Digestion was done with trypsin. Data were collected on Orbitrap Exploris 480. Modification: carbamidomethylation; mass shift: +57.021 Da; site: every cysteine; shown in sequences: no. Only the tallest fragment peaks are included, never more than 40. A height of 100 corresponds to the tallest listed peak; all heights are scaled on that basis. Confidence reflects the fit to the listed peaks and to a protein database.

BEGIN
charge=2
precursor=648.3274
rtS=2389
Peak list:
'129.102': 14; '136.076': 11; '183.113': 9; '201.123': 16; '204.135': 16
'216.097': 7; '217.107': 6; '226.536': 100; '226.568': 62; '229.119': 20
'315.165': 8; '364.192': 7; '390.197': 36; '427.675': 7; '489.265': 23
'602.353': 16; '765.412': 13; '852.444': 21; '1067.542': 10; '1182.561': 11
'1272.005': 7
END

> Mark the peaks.
y2+ = 204.135; y4+ = 390.197; y5+ = 489.265; y6+ = 602.353; y7+ = 765.412; y8+ = 852.444; y10+ = 1067.542; y11+ = 1182.561; b2+ = 229.119; y1-H2O+ = 129.102; y3-H2O+ = 315.165; a2+ = 201.123; int. SQ = 216.097; imm(Y) = 136.076

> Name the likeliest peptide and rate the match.
LDSQSYLVGEGK
How sure: 0.99

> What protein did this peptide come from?
AB hydrolase-1 domain-containing protein (FOMPIDRAFT_1127994, S8DXK4, Fomitopsis schrenkii), residues 54 to 65.

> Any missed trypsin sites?
It has none.

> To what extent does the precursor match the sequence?
Compared with the calculated m/z (648.3275), the error amounts to -0.2 ppm.